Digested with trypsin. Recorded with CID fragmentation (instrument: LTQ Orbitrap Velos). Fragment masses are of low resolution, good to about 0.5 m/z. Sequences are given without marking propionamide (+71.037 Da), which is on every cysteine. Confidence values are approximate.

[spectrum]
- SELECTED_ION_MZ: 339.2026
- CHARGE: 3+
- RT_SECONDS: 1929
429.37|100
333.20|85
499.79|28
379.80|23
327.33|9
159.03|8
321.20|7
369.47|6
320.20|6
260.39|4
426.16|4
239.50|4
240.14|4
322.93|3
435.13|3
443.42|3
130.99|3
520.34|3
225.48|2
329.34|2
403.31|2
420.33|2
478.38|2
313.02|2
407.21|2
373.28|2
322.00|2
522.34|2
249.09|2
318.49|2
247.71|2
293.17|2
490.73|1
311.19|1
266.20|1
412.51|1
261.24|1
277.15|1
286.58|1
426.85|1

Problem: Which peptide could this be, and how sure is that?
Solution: GTVTHFLLK
How sure: 0.99
Runners-up: -

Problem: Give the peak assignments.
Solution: y7 2+ (429.37) | precursor-H2O 3+ (333.20) | y6 2+ (379.80) | b2 (159.03) | y4 (520.34) | y5 2+ (329.34)

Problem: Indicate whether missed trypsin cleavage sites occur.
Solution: Zero.

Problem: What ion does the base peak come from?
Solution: The ion y7 2+ gives the peak at m/z 429.37; it corresponds to the last 7 residues (VTHFLLK), charge 2+.

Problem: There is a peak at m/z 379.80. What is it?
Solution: The annotation at m/z 379.80 is y6 2+, which stands for the last 6 residues (THFLLK), charge 2+.

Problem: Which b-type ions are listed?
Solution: b2.